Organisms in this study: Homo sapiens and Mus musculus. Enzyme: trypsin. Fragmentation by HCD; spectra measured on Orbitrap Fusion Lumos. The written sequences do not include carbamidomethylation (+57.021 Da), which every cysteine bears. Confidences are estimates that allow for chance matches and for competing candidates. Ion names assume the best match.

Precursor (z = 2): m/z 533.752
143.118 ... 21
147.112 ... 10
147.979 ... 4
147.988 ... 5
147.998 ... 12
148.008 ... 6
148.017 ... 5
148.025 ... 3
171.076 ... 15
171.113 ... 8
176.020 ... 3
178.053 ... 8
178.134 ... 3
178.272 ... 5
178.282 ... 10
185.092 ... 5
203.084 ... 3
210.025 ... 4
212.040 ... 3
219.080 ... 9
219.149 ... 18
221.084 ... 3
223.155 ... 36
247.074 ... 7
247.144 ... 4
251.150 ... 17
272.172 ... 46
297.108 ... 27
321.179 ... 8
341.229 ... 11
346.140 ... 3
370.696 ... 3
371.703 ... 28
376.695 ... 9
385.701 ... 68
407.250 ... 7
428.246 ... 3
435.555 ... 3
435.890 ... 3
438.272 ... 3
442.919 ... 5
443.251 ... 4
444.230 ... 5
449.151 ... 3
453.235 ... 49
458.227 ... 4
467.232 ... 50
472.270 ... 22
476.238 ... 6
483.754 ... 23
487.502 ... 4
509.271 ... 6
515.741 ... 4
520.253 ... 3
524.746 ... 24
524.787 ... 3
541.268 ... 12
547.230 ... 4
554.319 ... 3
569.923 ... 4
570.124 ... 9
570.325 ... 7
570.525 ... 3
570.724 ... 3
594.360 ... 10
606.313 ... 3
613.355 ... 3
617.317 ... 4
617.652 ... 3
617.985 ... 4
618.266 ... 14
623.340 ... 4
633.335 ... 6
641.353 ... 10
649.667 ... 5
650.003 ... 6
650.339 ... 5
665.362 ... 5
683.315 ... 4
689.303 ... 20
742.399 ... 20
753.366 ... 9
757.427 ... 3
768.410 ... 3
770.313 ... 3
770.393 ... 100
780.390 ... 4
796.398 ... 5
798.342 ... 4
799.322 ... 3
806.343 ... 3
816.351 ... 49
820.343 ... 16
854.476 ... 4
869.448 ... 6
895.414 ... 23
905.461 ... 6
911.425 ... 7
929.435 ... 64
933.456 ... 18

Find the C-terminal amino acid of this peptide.
Aspartate, written D.

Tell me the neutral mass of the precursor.
Subtract 1.00728 from the m/z and multiply the result by 2: 1065.489 Da.

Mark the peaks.
223.155 = a2 | 251.150 = b2 | 297.108 = y2 | 321.179 = b5++ | 376.695 = b6-H2O++ | 385.701 = b6++ | 407.250 = b3 | 458.227 = b7-H2O++ | 467.232 = b7++ | 520.253 = int(RFSE) | 524.746 = prec-H2O++ | 554.319 = b4 | 613.355 = a5 | 623.340 = b5-H2O | 641.353 = b5 | 742.399 = a6 | 753.366 = b6-NH3 | 770.393 = b6 | 798.342 = y6-H2O | 799.322 = y6-NH3 | 816.351 = y6 | 905.461 = a7 | 911.425 = y7-H2O | 929.435 = y7 | 933.456 = b7

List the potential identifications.
HIRFSEYD
Estimated confidence: 99%
Other candidates: none in contention